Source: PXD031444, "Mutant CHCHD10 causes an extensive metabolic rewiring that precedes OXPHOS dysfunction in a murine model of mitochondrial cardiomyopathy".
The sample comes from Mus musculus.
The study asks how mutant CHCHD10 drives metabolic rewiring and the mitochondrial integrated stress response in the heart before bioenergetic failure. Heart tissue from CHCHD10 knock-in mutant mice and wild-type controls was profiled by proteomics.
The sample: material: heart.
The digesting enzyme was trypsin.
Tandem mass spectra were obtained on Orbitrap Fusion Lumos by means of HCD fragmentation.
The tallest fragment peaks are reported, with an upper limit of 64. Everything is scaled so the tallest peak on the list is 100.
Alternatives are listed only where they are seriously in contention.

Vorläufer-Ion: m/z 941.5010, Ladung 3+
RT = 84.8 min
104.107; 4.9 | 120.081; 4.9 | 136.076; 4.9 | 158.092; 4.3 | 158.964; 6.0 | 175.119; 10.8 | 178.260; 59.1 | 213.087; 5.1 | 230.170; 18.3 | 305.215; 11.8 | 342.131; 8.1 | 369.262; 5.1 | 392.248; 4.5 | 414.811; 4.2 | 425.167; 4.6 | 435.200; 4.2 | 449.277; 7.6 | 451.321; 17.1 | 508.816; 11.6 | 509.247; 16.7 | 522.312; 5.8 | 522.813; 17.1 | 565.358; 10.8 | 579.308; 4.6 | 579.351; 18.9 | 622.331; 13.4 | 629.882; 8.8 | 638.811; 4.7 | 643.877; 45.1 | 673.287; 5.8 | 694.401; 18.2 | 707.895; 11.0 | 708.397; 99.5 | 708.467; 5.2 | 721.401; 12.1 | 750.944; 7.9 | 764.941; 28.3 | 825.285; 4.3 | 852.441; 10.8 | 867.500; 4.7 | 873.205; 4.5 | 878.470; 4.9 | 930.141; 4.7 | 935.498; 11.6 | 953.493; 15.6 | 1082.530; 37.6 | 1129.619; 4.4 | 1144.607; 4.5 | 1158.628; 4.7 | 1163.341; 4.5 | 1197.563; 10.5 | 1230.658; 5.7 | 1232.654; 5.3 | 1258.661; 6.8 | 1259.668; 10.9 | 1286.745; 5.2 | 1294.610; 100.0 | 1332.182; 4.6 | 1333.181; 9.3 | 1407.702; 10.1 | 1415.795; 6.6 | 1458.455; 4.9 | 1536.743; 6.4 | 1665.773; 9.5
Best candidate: (tmtpro)-K(tmtpro)C(cam)FIEEIPDETMVIGNYR (99%)
PTMs: a TMTpro tag on the N-terminus, a TMTpro tag on K1 and carbamidomethylation on C2
Calculated monoisotopic mass: 2821.4640 Da
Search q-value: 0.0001
Species: Mus musculus
Fragment assignments:
- 175.12: y1
- 509.25: y4
- 622.33: y5
- 721.40: y6
- 852.44: y7
- 953.49: y8
- 1082.53: y9
- 1197.56: y10
- 1294.61: y11
- 1407.70: y12
- 1536.74: y13
- 1665.77: y14
- 369.26: b1++
- 449.28: b2++
- 522.81: b3++
- 579.35: b4++
- 1286.75: b5
- 643.88: b5++
- 1415.80: b6
- 708.40: b6++
- 764.94: b7++
- 935.50: b10++
- 158.09: y1-NH3
- 435.20: y3-NH3
- 638.81: y11-H2O++
- 213.09: PD internal
- 342.13: PDE internal
- 673.29: PDETMV internal
- 120.08: immonium F
- 136.08: immonium Y
- 305.22: cleaved tag